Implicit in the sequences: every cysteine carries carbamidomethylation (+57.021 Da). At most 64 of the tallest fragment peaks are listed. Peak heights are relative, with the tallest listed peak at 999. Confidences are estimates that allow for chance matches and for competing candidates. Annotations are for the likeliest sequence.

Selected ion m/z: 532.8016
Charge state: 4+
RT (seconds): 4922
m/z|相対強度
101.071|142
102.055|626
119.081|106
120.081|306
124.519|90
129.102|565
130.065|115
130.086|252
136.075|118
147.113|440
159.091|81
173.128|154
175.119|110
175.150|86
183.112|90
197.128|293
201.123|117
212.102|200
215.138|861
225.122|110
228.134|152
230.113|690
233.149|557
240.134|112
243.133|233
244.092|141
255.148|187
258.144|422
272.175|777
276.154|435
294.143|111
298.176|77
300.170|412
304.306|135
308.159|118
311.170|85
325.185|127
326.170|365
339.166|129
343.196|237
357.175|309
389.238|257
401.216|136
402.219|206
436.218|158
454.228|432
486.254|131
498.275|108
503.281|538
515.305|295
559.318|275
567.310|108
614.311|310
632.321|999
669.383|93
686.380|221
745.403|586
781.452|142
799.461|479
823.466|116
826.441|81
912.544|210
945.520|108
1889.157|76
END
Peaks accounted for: y1 147.113, y2 276.154, y3 389.238, y4 503.281, y5 632.321, y6 745.403, y8 945.520, b2 243.133, y1-H2O 129.102, y1-NH3 130.086, y2-H2O 258.144, y4-NH3 486.254, y5-H2O 614.311, b2-H2O 225.122, b3-H2O 326.170, b4-H2O 454.228, b5-H2O 567.310, b7-H2O 823.466, a1 102.055, a2 215.138, internal SL-CO 173.128, internal SL-H2O 183.112, internal SL 201.123, internal TQ-H2O 212.102, internal NL 228.134, internal TQ 230.113, internal EN 244.092, internal LTQ-H2O 325.185, internal LEN-H2O 339.166, internal LTQ 343.196, internal LEN 357.175, imm Q 101.071
Top hit: ELTQIKQKVDSLLENLEK 90%
Elemental formula: C93H162N24O32; Theoretical neutral mass: 2127.1787 Da; Intensity explained: 62%; Measured neutral mass: 2127.177 Da

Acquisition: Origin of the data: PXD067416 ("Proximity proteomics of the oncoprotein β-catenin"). Organism: Homo sapiens. Conditions of this sample: strain: HEK293T; material: cells, streptavidin pull-down of biotinylated proteins; treatment: biotin; dose: 500 µM biotin; time: 3 h biotin labelling; medium: DMEM with 10% fetal bovine serum. Proteolytic enzyme: trypsin. Peptides were fragmented with HCD and the spectra were recorded on LTQ Orbitrap Velos.